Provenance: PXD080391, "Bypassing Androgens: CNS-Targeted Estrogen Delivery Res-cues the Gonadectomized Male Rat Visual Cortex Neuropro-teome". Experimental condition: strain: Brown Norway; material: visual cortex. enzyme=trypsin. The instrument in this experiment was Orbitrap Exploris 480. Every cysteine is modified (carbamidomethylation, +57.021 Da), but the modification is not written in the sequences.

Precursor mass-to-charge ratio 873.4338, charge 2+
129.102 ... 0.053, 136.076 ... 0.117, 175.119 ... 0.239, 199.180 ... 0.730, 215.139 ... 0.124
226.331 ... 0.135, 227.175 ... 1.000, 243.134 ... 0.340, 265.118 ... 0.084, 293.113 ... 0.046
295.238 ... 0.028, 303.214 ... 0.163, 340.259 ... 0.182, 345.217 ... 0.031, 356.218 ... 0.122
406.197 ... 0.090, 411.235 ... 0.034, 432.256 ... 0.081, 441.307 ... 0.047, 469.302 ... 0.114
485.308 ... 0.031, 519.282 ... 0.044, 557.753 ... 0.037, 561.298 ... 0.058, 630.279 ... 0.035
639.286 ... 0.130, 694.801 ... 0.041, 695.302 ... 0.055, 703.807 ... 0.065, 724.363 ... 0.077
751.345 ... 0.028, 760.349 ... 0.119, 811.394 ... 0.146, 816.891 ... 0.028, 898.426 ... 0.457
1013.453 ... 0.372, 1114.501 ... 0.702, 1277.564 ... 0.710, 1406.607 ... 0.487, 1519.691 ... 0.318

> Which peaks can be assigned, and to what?
immonium Y	136.076
y1	175.119
a2	199.180
internal LE-CO	215.139
b2	227.175
internal LE	243.134
internal YT	265.118
internal EY	293.113
y2	303.214
b3	340.259
internal LLE	356.218
internal LEY	406.197
y3	432.256
a4	441.307
b4	469.302
internal LLEY	519.282
y9^2+	557.753
y4	561.298
y10-H2O^2+	630.279
y10^2+	639.286
y11-H2O^2+	694.801
y11-H2O^2+ iso1	695.302
y11^2+	703.807
y5	724.363
y12-H2O^2+	751.345
y12^2+	760.349
y6	811.394
y13^2+	816.891
y7	898.426
y8	1013.453
y9	1114.501
y10	1277.564
y11	1406.607
y12	1519.691

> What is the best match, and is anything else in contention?
* LLLEYTDSSYEEKR, probability 99%

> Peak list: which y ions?
y1, y2, y3, y4, y5, y6, y7, y8, y9, y10, y11, y12 and y13.

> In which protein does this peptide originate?
Glutathione S-transferase Mu 4 (Gstm4, Q5BK56), residues 19 to 32; the same sequence is also encoded elsewhere (other genes: 6).

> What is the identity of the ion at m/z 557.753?
m/z 557.753 is identified as y9^2+, representing the last 9 residues (TDSSYEEKR), charge 2+.